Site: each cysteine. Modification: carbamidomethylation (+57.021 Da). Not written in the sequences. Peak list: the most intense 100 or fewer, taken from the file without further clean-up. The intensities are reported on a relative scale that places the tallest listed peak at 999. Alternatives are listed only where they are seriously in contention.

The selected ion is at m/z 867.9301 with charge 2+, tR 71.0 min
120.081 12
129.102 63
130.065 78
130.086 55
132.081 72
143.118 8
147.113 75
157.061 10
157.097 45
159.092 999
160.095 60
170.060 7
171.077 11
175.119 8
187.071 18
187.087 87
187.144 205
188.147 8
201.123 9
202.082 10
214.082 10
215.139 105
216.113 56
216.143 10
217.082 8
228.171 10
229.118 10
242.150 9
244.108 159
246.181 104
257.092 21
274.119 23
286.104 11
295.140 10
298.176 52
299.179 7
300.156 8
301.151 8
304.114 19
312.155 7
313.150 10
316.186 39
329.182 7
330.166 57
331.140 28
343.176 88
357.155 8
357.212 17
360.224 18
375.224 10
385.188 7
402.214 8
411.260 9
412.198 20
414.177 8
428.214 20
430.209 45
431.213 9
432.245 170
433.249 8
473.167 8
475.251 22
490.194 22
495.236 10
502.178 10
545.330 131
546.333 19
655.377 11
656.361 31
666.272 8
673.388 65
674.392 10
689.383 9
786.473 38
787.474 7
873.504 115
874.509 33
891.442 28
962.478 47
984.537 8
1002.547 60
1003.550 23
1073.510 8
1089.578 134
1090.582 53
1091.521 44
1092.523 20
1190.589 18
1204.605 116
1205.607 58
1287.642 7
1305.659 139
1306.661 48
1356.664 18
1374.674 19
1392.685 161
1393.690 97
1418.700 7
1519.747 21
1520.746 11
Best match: VGWSTDSESLQLGEVK
Confidence: near certain
Molecular formula: C75H119N19O28 | Precursor error: -0.9 ppm | Bonds covered: 14 of 15 | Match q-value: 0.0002 | Observed mass: 1733.846 Da
Labelled peaks: a2 (129.102) | y1-NH3 (130.086) | y1 (147.113) | b2 (157.097) | immonium W (159.092) | immonium W+i (160.095) | internal-GE (187.071) | internal-SL (201.123) | internal-GW-CO (216.113) | internal-TD (217.082) | y2-H2O (228.171) | internal-EV (229.118) | internal-LQ (242.150) | internal-GW (244.108) | y2 (246.181) | internal-WS (274.119) | internal-STD-H2O (286.104) | internal-LGE (300.156) | internal-STD (304.114) | internal-ESL-H2O (312.155) | internal-SLQ (329.182) | internal-ESL (330.166) | internal-GWS (331.140) | b3 (343.176) | y3-H2O (357.212) | y3 (375.224) | a4 (402.214) | b4-H2O (412.198) | internal-QLGE (428.214) | b4 (430.209) | b4+i (431.213) | y4 (432.245) | y4+i (433.249) | internal-WSTD (490.194) | y5 (545.330) | y5+i (546.333) | y6-H2O (655.377) | y6-NH3 (656.361) | y6 (673.388) | y6+i (674.392) | y7 (786.473) | y7+i (787.474) | y8 (873.504) | y8+i (874.509) | y9-H2O (984.537) | y9 (1002.547) | y9+i (1003.550) | y10 (1089.578) | y10+i (1090.582) | y11 (1204.605) | y11+i (1205.607) | y12-H2O (1287.642) | y12 (1305.659) | y12+i (1306.661) | y13-H2O (1374.674) | y13 (1392.685) | y13+i (1393.690)

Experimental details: Proteins were cut into peptides with trypsin. What were the spectra measured on? Q Exactive.